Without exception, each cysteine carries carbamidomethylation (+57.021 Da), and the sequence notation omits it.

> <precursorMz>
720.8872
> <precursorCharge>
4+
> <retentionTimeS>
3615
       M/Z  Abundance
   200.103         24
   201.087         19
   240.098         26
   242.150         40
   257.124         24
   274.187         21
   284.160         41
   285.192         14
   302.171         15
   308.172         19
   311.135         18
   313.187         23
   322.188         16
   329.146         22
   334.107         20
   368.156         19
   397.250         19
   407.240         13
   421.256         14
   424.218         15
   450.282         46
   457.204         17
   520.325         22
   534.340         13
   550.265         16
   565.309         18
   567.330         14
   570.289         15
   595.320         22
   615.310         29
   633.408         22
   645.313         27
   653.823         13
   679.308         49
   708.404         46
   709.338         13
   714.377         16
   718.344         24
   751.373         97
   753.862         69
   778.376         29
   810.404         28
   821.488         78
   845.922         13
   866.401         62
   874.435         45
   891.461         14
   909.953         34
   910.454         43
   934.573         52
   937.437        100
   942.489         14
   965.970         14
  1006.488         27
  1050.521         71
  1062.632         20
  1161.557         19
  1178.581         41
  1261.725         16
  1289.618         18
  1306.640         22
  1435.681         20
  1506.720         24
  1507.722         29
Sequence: STLVGHLLLQAGAIAEQQLADGEDKFR, very strong, 99%
Mods: none
Calculated monoisotopic mass: 2879.5141 Da
Intensity explained: 77%
Bonds covered: 20 of 26
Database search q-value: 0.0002
From protein: Elongation factor 1-alpha (tuf, A0A7J4MX99)
Residues: 21-47
Organism: Methanothermobacter thermautotrophicus
Order not shown by the fragments: S1-L3, V4-H6, G22-E23, F26-R27
Assigned peaks: 322.188 [y2 +FR]; 450.282 [y3 +K]; 565.309 [y4 +D]; 751.373 [y6 +GE]; 866.401 [y7 +D]; 937.437 [y8 +A]; 1050.521 [y9 +L]; 1178.581 [y10 +Q]; 1306.640 [y11 +Q]; 653.823 [y11++]; 1435.681 [y12 +E]; 718.344 [y12++]; 1506.720 [y13 +A]; 753.862 [y13++]; 810.404 [y14++ +I]; 845.922 [y15++ +A]; 874.435 [y16++ +G]; 909.953 [y17++ +A]; 302.171 [b3 +STL]; 595.320 [b6 +VGH]; 708.404 [b7 +L]; 821.488 [b8 +L]; 934.573 [b9 +L]; 1062.632 [b10 +Q]; 1261.725 [b13 +AGA]; 1161.557 [y10-NH3]; 1289.618 [y11-NH3]; 645.313 [y11-NH3++]; 709.338 [y12-H2O++]; 284.160 [b3-H2O]; 200.103 [internal QA]; 201.087 [internal AE]; 242.150 [internal LQ]; 257.124 [internal QQ]; 308.172 [internal GHL]; 311.135 [internal AEQ-H2O]; 313.187 [internal LQA]; 329.146 [internal AEQ]; 407.240 [internal LVGH]; 421.256 [internal GHLL]; 457.204 [internal AEQQ]; 910.454 [y17++ 13C]; 1507.722 [y13 13C]

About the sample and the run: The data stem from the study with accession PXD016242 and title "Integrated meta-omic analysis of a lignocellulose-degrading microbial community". Cleavage enzyme: trypsin. The instrument was Q Exactive, and the fragmentation method was HCD.